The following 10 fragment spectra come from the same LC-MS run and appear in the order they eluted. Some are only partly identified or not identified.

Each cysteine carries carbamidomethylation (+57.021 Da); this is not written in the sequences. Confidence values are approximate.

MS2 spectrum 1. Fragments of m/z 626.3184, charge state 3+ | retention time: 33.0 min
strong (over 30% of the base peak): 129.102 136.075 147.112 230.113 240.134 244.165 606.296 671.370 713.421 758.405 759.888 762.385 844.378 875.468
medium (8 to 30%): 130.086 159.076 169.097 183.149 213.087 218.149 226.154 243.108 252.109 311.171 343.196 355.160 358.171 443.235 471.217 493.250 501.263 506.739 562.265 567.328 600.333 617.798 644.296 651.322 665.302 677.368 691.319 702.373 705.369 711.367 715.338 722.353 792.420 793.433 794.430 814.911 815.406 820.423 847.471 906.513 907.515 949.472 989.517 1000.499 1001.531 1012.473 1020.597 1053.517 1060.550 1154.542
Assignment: TQQPPIYCNQIRTEK selected as M+1
Confidence in the match: 0.85
Lower-ranked matches: something else (prob. 0.15)
Bonds covered: 5 of 14
Ions assigned:
* 129.102 = y1-18
* 130.086 = y1-17
* 136.075 = imm Y
* 147.112 = y1
* 213.087 = b2-17
* 230.113 = b2
* 358.171 = b3
* 606.296 = y9^2+
* 711.367 = y11^2+
* 759.888 = y12^2+
* 814.911 = y13-18^2+
* 815.406 = y13-17^2+

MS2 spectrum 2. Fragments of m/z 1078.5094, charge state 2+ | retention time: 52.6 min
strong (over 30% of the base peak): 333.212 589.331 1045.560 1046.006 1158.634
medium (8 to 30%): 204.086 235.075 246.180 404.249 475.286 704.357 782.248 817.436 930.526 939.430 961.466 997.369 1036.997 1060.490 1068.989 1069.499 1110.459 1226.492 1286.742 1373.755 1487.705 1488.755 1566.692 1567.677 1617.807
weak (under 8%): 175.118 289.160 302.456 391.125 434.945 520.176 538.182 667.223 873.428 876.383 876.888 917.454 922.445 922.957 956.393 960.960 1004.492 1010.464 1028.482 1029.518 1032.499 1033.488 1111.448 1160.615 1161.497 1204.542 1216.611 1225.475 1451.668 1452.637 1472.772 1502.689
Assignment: M(ox)SSSEEDSKIDLLDNAASVK selected as M+1
Confidence in the match: 0.99
Bonds covered: 17 of 19
Ions assigned:
* 235.075 = b2
* 246.180 = y2
* 333.212 = y3
* 391.125 = b4-18
* 404.249 = y4
* 475.286 = y5
* 520.176 = b5-18
* 538.182 = b5
* 589.331 = y6
* 667.223 = b6
* 704.357 = y7
* 782.248 = b7
* 817.436 = y8
* 876.383 = b16^2+
* 876.888 = b16^2+ M+1
* 917.454 = y17^2+
* 930.526 = y9
* 960.960 = y18^2+
* 961.466 = y18^2+ M+1
* 997.369 = b9
* 1004.492 = y19^2+
* 1045.560 = y10
* 1046.006 = parent-64^2+
* 1068.989 = parent-18^2+
* 1069.499 = parent-17^2+
* 1110.459 = b10
* 1158.634 = y11
* 1225.475 = b11
* 1286.742 = y12
* 1373.755 = y13
* 1451.668 = b13
* 1502.689 = b14-64
* 1566.692 = b14
* 1617.807 = y15

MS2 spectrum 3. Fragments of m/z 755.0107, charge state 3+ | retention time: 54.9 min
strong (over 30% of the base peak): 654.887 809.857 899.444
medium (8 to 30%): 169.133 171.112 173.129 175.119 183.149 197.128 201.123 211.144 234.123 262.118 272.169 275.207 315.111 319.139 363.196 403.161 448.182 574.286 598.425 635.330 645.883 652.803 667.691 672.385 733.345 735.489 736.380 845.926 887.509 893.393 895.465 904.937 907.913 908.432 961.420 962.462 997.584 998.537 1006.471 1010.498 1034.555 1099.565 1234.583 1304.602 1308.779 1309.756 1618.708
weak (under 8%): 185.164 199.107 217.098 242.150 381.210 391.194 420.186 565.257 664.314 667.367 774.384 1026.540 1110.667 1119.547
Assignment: FNGEPVPGCPFVCHVSDTSR selected as M+1
Confidence in the match: 0.99
Bonds covered: 9 of 19
Ions assigned:
* 175.119 = y1
* 234.123 = a2
* 262.118 = b2
* 315.111 = PGC internal
* 319.139 = b3
* 363.196 = y3
* 420.186 = a4
* 448.182 = b4
* 565.257 = y5
* 652.803 = y11^2+
* 809.857 = y14^2+
* 907.913 = y16^2+
* 961.420 = y8
* 1304.602 = y11
* 1618.708 = y14

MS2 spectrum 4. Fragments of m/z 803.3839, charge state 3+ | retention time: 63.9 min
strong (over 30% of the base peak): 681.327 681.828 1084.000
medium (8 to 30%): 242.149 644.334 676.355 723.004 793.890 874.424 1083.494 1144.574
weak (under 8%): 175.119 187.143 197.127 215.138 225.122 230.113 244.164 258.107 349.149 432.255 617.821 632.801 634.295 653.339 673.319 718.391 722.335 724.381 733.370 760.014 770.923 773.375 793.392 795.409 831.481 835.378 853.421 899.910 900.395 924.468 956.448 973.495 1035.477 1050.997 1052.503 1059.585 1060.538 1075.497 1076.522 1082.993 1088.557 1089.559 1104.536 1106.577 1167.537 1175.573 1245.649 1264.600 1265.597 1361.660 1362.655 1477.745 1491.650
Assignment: LQPSALEHYATSM(diox)RDPAFWR
Confidence in the match: 0.25
Lower-ranked matches: something else (prob. 0.75)
Ions assigned:
* 175.119 = y1
* 225.122 = b2-17
* 242.149 = b2
* 676.355 = y5
* 722.335 = b13-18^2+
* 723.004 = y18^3+
* 773.375 = y6-18
* 835.378 = y13^2+
* 899.910 = y14^2+
* 956.448 = y15^2+
* 1035.477 = y17^2+
* 1075.497 = y18-17^2+
* 1084.000 = y18^2+

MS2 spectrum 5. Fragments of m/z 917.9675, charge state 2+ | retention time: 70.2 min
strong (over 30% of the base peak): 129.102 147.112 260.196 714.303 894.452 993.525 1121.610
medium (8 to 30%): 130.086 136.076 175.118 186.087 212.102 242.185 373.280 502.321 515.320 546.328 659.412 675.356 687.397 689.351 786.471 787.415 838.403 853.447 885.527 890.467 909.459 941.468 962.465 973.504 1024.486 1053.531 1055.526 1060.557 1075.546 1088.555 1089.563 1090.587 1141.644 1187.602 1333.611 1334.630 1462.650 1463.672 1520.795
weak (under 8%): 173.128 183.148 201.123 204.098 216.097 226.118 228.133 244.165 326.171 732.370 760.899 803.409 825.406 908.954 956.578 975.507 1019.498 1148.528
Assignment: INLEKWN(deam)TSMDELLK
Confidence in the match: 0.60
Lower-ranked matches: something else (prob. 0.40)
Ions assigned:
* 129.102 = y1-18
* 130.086 = y1-17
* 147.112 = y1
* 228.133 = b2
* 242.185 = y2-18
* 260.196 = y2
* 373.280 = y3
* 502.321 = y4
* 908.954 = parent-18^2+
* 909.459 = parent-17^2+
* 1333.611 = b11
* 1462.650 = b12

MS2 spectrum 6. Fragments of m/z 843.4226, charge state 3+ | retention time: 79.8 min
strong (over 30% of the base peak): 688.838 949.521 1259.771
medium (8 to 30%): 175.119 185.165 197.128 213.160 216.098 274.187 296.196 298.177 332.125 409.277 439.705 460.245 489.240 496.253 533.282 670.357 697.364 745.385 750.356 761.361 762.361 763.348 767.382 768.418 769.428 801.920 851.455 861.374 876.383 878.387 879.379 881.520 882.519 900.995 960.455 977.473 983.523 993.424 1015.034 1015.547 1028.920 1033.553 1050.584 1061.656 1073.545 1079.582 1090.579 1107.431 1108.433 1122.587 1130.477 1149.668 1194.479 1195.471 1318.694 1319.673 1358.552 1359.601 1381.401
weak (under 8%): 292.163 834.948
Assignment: EMAMVSVNPHIFTIATLTGHAMR selected as M+1
Confidence in the match: 0.15
Lower-ranked matches: EMAMVSVN(deam)PHIFTIATLTGHAMR (prob. 0.10); something else (prob. 0.75)
The 1 Da shift has two readings: isotope or deamidation.
Ions assigned (top candidate):
* 175.119 = y1
* 332.125 = b3
* 983.523 = y18^2+
* 1318.694 = y12

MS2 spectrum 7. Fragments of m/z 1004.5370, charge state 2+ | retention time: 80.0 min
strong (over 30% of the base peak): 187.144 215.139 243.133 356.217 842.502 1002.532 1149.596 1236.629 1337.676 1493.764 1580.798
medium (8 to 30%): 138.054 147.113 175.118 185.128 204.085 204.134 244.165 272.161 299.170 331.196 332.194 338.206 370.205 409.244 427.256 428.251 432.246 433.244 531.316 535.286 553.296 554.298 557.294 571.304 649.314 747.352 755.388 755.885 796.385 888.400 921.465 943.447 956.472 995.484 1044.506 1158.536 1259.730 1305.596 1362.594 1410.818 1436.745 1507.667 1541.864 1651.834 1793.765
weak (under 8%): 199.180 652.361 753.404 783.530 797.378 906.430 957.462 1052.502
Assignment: ELLASGVTSFCPTLVTSPK selected as M+1
Confidence in the match: 0.90
Bonds covered: 15 of 18 | From protein: N-acetylglucosamine-6-phosphate deacetylase (A0A7M7Q8L4)
Ions assigned:
* 147.113 = y1
* 185.128 = LA internal
* 215.139 = a2
* 243.133 = b2
* 244.165 = y2
* 272.161 = LAS internal
* 331.196 = y3
* 338.206 = b3-18
* 356.217 = b3
* 409.244 = b4-18
* 427.256 = b4
* 432.246 = y4
* 531.316 = y5
* 553.296 = b6-18
* 554.298 = b6-18 M+1
* 571.304 = b6
* 652.361 = b7-18
* 753.404 = b8-18
* 842.502 = y8
* 1002.532 = y9
* 1149.596 = y10
* 1236.629 = y11
* 1337.676 = y12
* 1436.745 = y13
* 1493.764 = y14
* 1580.798 = y15
* 1651.834 = y16

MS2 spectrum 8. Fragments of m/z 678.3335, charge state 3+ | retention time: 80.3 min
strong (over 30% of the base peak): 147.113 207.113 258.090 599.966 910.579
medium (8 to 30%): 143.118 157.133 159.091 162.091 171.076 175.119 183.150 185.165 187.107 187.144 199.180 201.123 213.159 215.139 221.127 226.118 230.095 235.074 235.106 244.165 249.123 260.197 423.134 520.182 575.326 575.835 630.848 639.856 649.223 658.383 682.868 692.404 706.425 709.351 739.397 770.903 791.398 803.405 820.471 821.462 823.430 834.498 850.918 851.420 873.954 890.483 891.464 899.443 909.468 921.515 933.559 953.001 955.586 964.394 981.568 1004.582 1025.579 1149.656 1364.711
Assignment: SFPCFDEPAFKAEFVIK selected as M+1
Confidence in the match: 0.99
Bonds covered: 10 of 16
Ions assigned:
* 147.113 = y1
* 207.113 = a2
* 235.106 = b2
* 260.197 = y2
* 423.134 = CFD internal
* 520.182 = PCFD internal
* 575.326 = y10^2+
* 599.966 = y15^3+
* 630.848 = y11-18^2+
* 639.856 = y11^2+
* 649.223 = PCFDE internal
* 706.425 = y6
* 770.903 = y13^2+
* 834.498 = y7
* 850.918 = y14^2+
* 851.420 = y14^2+ M+1
* 899.443 = y15^2+
* 981.568 = y8
* 1149.656 = y10

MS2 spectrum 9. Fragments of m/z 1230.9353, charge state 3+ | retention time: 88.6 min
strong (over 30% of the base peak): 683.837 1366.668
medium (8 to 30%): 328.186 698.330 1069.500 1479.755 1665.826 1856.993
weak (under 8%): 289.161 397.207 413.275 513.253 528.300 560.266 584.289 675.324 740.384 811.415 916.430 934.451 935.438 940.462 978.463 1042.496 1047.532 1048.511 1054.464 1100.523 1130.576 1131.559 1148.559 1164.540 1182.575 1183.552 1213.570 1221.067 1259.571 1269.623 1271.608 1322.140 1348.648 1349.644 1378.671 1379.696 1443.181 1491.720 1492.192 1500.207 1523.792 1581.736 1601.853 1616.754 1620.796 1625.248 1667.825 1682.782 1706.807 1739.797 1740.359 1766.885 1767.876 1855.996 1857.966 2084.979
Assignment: VLDLSYNELTTLEDTSETWLPSLEELNASHNR selected as M+1
Confidence in the match: 0.99
Bonds covered: 24 of 31
Ions assigned:
* 289.161 = y2
* 328.186 = b3
* 397.207 = y7-18^2+
* 513.253 = y4
* 528.300 = b5
* 584.289 = y5
* 675.324 = y12-17^2+
* 683.837 = y12^2+
* 698.330 = y6
* 740.384 = y13^2+
* 811.415 = y7
* 916.430 = b8-18
* 934.451 = b8
* 940.462 = y8
* 1042.496 = y18^2+
* 1047.532 = b9
* 1069.500 = y9
* 1130.576 = b10-18
* 1131.559 = b10-17
* 1164.540 = y20^2+
* 1182.575 = y10
* 1221.067 = y21^2+
* 1269.623 = y11
* 1271.608 = y22^2+
* 1322.140 = y23^2+
* 1348.648 = y12-18
* 1349.644 = y12-17
* 1366.668 = y12
* 1378.671 = y24^2+
* 1443.181 = y25^2+
* 1479.755 = y13
* 1491.720 = y26-17^2+
* 1500.207 = y26^2+
* 1581.736 = y27^2+
* 1616.754 = y28-17^2+
* 1625.248 = y28^2+
* 1665.826 = y14
* 1766.885 = y15
* 1767.876 = y15 M+1

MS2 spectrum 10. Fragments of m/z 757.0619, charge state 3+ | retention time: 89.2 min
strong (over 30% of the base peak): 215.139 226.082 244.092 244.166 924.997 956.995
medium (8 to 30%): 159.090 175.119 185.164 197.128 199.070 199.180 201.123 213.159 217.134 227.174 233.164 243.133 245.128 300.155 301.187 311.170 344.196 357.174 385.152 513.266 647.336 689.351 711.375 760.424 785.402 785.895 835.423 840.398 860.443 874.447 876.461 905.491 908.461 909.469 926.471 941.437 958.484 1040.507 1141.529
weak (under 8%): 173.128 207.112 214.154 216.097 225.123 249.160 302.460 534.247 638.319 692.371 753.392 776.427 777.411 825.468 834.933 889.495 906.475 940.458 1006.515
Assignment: unidentified

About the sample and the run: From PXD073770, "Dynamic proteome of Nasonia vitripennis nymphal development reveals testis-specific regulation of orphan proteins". The sample was sourced from Nasonia vitripennis. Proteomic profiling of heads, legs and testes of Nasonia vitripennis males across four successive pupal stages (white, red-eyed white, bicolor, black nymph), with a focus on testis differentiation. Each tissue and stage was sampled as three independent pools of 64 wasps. Protein cleavage by trypsin. Acquisition instrument: Q Exactive HF.